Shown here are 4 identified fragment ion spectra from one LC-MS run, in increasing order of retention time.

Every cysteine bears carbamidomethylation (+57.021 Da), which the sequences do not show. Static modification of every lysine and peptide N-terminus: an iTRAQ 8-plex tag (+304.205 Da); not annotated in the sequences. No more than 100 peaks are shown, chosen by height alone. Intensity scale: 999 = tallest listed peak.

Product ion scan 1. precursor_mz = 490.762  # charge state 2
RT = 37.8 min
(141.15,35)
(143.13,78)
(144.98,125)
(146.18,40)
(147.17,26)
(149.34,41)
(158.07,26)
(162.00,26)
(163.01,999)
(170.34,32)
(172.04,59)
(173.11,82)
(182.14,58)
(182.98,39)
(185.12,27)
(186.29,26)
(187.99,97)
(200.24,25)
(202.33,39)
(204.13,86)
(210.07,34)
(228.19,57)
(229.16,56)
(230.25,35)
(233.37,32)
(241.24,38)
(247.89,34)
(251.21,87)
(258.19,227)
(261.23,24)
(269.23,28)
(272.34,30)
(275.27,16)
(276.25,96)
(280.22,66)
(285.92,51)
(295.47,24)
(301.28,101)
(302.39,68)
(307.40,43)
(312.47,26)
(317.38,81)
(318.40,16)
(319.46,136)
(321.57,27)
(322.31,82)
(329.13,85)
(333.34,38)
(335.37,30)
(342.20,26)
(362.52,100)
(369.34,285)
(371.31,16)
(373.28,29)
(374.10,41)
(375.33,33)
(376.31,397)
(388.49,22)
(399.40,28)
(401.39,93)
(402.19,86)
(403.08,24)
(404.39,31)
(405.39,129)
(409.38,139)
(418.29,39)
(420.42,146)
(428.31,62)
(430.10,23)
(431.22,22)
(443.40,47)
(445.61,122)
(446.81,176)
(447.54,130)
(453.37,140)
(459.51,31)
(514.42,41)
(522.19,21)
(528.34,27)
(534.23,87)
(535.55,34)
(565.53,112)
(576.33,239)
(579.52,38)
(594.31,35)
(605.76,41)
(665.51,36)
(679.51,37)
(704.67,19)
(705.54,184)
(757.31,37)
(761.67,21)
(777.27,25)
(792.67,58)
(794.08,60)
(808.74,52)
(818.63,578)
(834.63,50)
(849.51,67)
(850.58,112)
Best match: AAEELSG - 0.95
Modified residues: only the fixed ones | Cleavages seen: 5 of 6 | Protein: H/ACA ribonucleoprotein complex subunit DKC1 (Dkc1, P40615) | Residues: 503-509
Peak labels:
* 163.01 = y2
* 258.19 = y3-H2O
* 276.25 = y3
* 376.31 = b1
* 405.39 = y4
* 447.54 = b2
* 534.23 = y5
* 576.33 = b3
* 705.54 = b4
* 818.63 = b5

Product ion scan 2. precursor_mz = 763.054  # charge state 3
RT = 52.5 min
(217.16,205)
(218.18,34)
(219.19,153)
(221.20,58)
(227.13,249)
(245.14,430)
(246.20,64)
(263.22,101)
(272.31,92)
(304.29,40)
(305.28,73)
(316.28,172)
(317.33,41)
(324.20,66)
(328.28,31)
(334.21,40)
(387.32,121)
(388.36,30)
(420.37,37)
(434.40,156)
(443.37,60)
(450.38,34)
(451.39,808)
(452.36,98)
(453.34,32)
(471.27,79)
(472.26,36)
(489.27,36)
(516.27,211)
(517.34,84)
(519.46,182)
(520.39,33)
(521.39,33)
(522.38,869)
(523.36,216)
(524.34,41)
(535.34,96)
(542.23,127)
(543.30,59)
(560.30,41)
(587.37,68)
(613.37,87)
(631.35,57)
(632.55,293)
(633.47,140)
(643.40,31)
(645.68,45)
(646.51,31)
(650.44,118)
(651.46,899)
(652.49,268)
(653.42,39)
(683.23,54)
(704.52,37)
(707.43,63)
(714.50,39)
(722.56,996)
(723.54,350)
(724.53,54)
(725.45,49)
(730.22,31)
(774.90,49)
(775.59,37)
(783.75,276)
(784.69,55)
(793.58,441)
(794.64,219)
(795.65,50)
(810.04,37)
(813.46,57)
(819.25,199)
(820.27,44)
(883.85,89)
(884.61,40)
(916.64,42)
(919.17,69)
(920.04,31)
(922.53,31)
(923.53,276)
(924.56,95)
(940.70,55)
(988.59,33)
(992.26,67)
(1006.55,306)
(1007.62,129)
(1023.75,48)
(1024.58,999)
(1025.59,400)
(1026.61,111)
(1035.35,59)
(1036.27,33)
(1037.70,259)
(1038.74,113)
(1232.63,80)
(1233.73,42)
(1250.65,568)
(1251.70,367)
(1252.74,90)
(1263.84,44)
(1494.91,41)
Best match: ETDGSETPEPFAAEAK - 0.99
Modified residues: only the fixed ones | Cleavages seen: 12 of 15 | Protein: Staphylococcal nuclease domain-containing protein 1 (Snd1, Q66X93) | Residues: 233-248
Peak labels:
* 434.40 = b1 or y1-NH3
* 451.39 = y1
* 452.36 = y1+i
* 519.46 = y7^2
* 522.38 = y2
* 523.36 = y2+i
* 535.34 = b2
* 632.55 = y9^2
* 650.44 = b3
* 651.46 = y3
* 652.49 = y3+i
* 704.52 = y4-H2O
* 707.43 = b4
* 722.56 = y4
* 723.54 = y4+i
* 775.59 = y5-H2O
* 783.75 = b12^2
* 793.58 = y5
* 794.64 = y5+i
* 819.25 = b13^2
* 883.85 = b14^2
* 923.53 = b6
* 924.56 = b6+i
* 940.70 = y6
* 1006.55 = b7-H2O
* 1007.62 = b7-H2O+i
* 1024.58 = b7
* 1025.59 = b7+i
* 1037.70 = y7
* 1038.74 = y7+i
* 1232.63 = b9-H2O
* 1233.73 = b9-H2O+i
* 1250.65 = b9
* 1251.70 = b9+i
* 1263.84 = y9
* 1494.91 = b11

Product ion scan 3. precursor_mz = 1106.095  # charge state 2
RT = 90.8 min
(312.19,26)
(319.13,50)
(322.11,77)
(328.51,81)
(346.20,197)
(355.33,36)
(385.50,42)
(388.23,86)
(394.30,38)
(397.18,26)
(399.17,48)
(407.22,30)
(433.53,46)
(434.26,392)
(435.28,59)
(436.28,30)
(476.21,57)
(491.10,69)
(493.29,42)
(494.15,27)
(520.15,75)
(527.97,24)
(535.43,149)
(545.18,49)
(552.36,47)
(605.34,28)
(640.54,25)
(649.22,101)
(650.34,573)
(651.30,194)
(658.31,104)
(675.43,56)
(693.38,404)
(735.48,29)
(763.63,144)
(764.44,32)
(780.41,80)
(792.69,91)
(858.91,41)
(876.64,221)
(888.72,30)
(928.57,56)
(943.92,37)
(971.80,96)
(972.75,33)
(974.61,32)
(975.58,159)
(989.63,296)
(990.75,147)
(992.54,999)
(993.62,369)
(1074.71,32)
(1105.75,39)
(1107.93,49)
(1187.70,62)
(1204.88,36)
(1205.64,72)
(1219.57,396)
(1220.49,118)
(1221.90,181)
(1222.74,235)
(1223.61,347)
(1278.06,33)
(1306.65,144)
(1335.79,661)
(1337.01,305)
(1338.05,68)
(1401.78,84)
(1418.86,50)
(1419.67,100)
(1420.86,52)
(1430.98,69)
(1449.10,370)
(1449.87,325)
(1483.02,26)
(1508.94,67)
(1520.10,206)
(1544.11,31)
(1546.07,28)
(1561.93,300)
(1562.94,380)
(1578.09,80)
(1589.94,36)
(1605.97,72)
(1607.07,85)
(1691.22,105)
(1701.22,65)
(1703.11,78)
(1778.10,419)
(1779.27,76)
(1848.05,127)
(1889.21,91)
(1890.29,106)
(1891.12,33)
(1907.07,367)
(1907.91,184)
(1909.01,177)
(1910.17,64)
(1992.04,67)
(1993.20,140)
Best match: ETDLLLDDSLVSLFGNR - 0.99
Modified residues: only the fixed ones | Cleavages seen: 13 of 16 | Protein: Peroxiredoxin-5, mitochondrial (Prdx5, Q9R063) | Residues: 159-175
Peak labels:
* 346.20 = y3
* 434.26 = b1
* 435.28 = b1+i
* 476.21 = y4-NH3
* 493.29 = y4
* 535.43 = b2
* 650.34 = b3
* 651.30 = b3+i
* 675.43 = y6-H2O
* 693.38 = y6
* 735.48 = a4
* 763.63 = b4
* 764.44 = b4+i
* 792.69 = y7
* 876.64 = b5
* 971.80 = b6-H2O
* 972.75 = b6-H2O+i
* 974.61 = y9-H2O
* 975.58 = y9-NH3
* 989.63 = b6
* 990.75 = b6+i
* 992.54 = y9
* 993.62 = y9+i
* 1205.64 = y11-NH3
* 1219.57 = b8
* 1220.49 = b8+i
* 1222.74 = y11
* 1306.65 = b9
* 1335.79 = y12
* 1401.78 = b10-H2O
* 1419.67 = b10
* 1420.86 = b10+i
* 1449.10 = y13
* 1561.93 = y14
* 1605.97 = b12
* 1607.07 = b12+i
* 1778.10 = y16
* 1779.27 = y16+i
* 1848.05 = b14-H2O

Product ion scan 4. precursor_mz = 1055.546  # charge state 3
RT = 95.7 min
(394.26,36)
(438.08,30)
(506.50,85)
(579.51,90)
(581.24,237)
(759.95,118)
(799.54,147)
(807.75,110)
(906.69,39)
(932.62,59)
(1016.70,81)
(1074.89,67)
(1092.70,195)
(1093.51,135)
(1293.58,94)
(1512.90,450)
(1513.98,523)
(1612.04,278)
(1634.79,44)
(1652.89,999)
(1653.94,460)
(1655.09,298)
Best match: SNDPQM(+15.99)VAENFVPPLLDAVLIDYQR - 0.90
Modified residues: oxidation on M6 | Cleavages seen: 6 of 24
Peak labels:
* 506.50 = b2
* 581.24 = y4
* 807.75 = y6
* 906.69 = y7
* 1092.70 = y9 or b7
* 1512.90 = y13
* 1513.98 = y13+i
* 1612.04 = y14
* 1634.79 = b12-H2O
* 1652.89 = b12
* 1653.94 = b12+i

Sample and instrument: The sample derives from Rattus rattus. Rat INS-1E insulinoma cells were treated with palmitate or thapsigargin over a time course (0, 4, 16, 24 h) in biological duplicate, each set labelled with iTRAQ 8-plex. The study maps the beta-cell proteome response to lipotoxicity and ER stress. Recorded for this sample: material: INS-1E insulinoma cells; strain: INS-1E. Digested with trypsin. Mass spectrometer: LTQ Orbitrap Velos. Fragmentation method: CID. Low-resolution MS/MS; allow 0.5 m/z on fragment masses.